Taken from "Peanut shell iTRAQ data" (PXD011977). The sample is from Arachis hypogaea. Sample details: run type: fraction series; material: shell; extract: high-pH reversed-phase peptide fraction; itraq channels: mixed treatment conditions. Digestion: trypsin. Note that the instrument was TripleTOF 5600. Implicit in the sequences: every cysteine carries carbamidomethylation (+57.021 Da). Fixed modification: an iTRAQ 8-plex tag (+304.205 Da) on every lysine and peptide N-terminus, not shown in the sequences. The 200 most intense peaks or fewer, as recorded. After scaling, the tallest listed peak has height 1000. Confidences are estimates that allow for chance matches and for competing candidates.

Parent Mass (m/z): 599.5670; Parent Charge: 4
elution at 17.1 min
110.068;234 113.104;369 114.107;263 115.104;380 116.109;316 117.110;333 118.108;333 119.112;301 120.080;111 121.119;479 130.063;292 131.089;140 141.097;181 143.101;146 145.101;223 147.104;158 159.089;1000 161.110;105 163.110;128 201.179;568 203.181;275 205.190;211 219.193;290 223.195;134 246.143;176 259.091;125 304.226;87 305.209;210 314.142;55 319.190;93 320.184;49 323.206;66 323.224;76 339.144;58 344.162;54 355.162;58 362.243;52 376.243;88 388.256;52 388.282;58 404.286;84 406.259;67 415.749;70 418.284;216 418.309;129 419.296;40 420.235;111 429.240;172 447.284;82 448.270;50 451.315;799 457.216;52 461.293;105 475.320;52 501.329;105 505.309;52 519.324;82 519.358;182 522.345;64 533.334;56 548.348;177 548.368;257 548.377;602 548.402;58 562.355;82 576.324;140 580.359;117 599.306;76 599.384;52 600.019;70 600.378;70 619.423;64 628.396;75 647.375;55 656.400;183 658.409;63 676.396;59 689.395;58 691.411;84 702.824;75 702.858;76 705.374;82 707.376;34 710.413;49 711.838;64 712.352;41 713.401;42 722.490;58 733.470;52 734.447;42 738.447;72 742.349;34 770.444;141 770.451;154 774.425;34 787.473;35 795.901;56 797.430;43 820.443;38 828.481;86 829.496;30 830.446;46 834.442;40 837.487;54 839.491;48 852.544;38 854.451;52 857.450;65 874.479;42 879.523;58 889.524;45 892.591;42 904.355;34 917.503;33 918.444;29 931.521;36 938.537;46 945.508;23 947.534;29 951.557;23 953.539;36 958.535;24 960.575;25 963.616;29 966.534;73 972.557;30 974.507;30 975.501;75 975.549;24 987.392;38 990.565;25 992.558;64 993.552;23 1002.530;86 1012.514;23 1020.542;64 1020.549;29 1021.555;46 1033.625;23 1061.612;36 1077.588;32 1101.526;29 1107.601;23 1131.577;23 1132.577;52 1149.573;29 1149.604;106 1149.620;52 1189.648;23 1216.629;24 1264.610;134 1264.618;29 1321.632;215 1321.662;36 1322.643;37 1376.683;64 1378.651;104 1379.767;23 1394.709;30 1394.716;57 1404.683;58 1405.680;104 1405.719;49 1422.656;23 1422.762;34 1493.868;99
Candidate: LTHNSYEDGTPAWAPK
Confidence in the match: 98%
Modifications: only the fixed ones
Chemical formula: C94[13C]14H163N27[15N]2O32
Theoretical neutral mass: 2394.2429 Da
Matched intensity: 39%
Bond coverage: 11 of 15
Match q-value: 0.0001
Observed mass: 2394.239 Da
Annotated peaks: 159.089 immonium W; 451.315 y1; 121.119 reporter ion; 115.104 reporter ion; 113.104 reporter ion; 117.110 reporter ion; 118.108 reporter ion; 116.109 reporter ion; 119.112 reporter ion; 114.107 reporter ion; 548.368 y2; 110.068 immonium H; 1321.632 b9; 656.400 b3; 429.240 b5(2+); 770.444 b4; 1264.610 b8; 420.235 b5-H2O(2+); 1149.604 b7; 501.329 b2-H2O; 1002.530 b6-H2O; 628.396 a3; 702.824 b10-H2O(2+); 711.838 b10(2+); 1020.542 b6; 1404.683 b10-H2O; 795.901 b12(2+); 1132.577 b7-NH3; 1322.643 b9+i; 787.473 y4-H2O; 1422.656 b10; 1131.577 b7-H2O